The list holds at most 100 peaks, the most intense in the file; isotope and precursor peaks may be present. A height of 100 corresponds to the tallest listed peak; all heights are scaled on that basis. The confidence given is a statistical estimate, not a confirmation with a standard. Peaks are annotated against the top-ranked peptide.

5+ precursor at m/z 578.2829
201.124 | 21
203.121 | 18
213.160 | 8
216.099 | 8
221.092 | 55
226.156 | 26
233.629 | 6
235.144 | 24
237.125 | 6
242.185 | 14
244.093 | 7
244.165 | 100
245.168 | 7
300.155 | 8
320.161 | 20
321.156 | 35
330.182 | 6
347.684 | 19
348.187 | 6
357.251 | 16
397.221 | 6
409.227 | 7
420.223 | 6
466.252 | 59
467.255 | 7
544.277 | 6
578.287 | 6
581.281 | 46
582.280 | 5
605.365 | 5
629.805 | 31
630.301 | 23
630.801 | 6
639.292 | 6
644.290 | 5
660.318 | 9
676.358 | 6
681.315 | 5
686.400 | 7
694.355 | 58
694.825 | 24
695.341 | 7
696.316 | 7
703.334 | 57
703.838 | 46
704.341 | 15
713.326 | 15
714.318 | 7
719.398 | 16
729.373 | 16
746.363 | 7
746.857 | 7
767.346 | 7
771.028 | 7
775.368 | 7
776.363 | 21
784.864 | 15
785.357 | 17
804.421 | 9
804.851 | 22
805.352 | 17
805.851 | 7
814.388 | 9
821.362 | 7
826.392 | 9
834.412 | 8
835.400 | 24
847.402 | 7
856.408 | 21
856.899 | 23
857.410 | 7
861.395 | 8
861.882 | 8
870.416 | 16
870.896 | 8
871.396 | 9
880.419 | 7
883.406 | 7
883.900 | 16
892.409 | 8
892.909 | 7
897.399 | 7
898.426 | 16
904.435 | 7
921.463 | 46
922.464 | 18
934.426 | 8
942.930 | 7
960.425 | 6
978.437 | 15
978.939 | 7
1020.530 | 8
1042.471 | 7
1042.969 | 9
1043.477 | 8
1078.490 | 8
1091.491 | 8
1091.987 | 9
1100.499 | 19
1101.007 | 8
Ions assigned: y(2) +PK = 244.165, y(3) +L = 357.251, y(5) +TF = 605.365, y(6) +N = 719.398, y(11)^2 = 629.805, y(12)^2 +F = 703.334, y(13)^2 +Y = 784.864, y(14)^2 +T = 835.400, y(15)^2 +N = 892.409, y(16)^2 +T = 942.930, y(17)^2 +A = 978.437, y(18)^2 +Q = 1042.471, y(20)^3 +KD = 776.363, b(8) = 804.421, b(13)^2 = 660.318, y(12)-NH3^2 = 694.825, y(14)-H2O^2 = 826.392, y(15)-H2O^2 = 883.406, y(15)-NH3^2 = 883.900, y(16)-NH3^2 = 934.426, y(19)-NH3^2 = 1091.491, b(11)-NH3^2 = 544.277, internal-GYV = 320.161, internal-FSL-H2O = 330.182, internal-FSL = 348.187, y(2) iso1 = 245.168, y(12)^2 iso1 = 703.838, y(12)^2 iso2 = 704.341, y(15)^2 iso1 = 892.909, y(17)^2 iso1 = 978.939, y(18)^2 iso1 = 1042.969, y(18)^2 iso2 = 1043.477, y(19)-NH3^2 iso1 = 1091.987
Interpretation: GAGYVLKDQATNTYFSLVSDNTFLPK plus a calcium ion in place of two protons (+37.947 Da), site not determined (confidence 0.90)
Protein match: Glucosyltransferase-SI (gtfC, P13470)
Protein's organism: Streptococcus mutans

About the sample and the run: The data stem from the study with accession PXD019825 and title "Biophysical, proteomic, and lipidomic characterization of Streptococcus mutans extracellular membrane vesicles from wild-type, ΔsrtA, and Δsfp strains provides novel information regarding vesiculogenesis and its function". Biological source: Streptococcus mutans serotype C. Sample details: material: cytoplasmic membrane; medium: Terleckyj defined medium; genotype: srtA deletion. The enzyme used for digestion was trypsin. Mass spectrometer used: Q Exactive HF.